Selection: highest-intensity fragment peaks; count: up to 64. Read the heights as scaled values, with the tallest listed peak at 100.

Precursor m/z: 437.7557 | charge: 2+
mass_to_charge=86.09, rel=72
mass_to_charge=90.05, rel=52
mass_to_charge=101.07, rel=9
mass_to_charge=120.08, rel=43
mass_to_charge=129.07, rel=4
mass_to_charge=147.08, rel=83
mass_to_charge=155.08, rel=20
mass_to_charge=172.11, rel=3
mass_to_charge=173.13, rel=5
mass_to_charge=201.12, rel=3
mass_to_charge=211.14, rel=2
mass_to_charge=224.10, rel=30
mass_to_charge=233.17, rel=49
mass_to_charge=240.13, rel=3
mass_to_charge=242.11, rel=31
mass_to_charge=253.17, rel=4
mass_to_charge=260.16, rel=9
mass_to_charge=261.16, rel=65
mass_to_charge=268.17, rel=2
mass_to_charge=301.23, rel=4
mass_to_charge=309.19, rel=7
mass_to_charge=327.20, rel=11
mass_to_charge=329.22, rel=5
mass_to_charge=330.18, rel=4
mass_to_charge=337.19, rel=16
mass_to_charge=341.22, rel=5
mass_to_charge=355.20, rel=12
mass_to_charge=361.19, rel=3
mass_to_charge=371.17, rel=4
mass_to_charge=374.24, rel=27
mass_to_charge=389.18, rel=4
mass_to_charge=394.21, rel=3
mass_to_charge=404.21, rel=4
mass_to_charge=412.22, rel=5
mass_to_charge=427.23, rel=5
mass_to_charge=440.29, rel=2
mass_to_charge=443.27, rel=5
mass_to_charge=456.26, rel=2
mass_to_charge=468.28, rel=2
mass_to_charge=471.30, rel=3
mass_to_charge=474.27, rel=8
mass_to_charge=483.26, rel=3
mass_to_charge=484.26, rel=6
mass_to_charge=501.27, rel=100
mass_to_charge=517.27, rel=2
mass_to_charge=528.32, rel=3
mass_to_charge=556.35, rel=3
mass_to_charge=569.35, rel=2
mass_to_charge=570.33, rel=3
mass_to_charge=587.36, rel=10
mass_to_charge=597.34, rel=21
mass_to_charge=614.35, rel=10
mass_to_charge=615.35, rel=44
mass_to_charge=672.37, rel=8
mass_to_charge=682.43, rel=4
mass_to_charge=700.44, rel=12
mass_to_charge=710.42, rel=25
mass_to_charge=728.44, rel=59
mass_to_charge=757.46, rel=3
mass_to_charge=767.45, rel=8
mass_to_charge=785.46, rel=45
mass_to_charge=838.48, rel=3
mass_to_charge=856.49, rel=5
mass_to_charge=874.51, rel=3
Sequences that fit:
  FLLPGSLGA, 99%
Molecular formula: C42H67N9O11
Monoisotopic mass: 873.4960 Da
Matched intensity: 86%
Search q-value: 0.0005
Neutral mass: 873.497 Da
What each peak is: 90.05 -> y1+; 147.08 -> y2+; 260.16 -> y3+; 404.21 -> y5+; 501.27 -> y6+; 614.35 -> y7+; 261.16 -> b2+; 374.24 -> b3+; 471.30 -> b4+; 528.32 -> b5+; 615.35 -> b6+; 728.44 -> b7+; 785.46 -> b8+; 129.07 -> y2-H2O+; 483.26 -> y6-H2O+; 597.34 -> b6-H2O+; 710.42 -> b7-H2O+; 767.45 -> b8-H2O+; 233.17 -> a2+; 587.36 -> a6+; 700.44 -> a7+; 757.46 -> a8+; 874.51 -> parent+; 155.08 -> PG internal; 173.13 -> SL-CO internal; 201.12 -> SL internal; 211.14 -> LP internal; 224.10 -> PGS-H2O internal; 242.11 -> PGS internal; 268.17 -> LPG internal; 355.20 -> LPGS internal; 412.22 -> PGSLG internal; 86.09 -> immonium L/I; 120.08 -> immonium F

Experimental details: The analysed material came from Homo sapiens. The sample: run type: fraction series; strain: SK-N-MC expressing HLA-A*02:01; material: cells; health: Ewing sarcoma; treatment: untreated; extract: HLA class I peptides (bb7.2 immunoprecipitation); fraction: 8. Undigested sample; no protease applied. Instrument = Orbitrap Fusion.